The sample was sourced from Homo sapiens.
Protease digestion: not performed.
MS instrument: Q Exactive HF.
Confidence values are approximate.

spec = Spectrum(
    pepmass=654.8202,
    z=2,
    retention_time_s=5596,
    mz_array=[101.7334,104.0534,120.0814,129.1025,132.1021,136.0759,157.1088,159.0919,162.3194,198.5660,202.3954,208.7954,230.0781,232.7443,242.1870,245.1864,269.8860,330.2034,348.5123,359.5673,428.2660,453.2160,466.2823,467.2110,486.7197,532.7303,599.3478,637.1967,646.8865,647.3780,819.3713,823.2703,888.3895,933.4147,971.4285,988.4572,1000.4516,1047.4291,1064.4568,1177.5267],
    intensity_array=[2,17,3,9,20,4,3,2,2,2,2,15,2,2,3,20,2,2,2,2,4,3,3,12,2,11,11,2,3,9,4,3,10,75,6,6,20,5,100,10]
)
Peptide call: KLWEM(+15.99)DNMLI
Est. probability: 99%
Next best: n/a
PTMs: oxidation on M5
Elemental formula: C58H93N13O17S2
Calculated monoisotopic mass: 1307.6254 Da
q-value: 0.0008
Order not fixed by the main ion series: K1-L2, E4-D6
Fragment annotation: 104.05 is imm(M); 132.10 is y1; 159.09 is imm(W); 230.08 is internal-DN; 242.19 is b2; 245.19 is y2; 428.27 is b3; 467.21 is b7^2+; 532.73 is b8^2+; 819.37 is b6; 933.41 is b7; 1000.45 is b8-CH4SO; 1047.43 is b8-NH3; 1064.46 is b8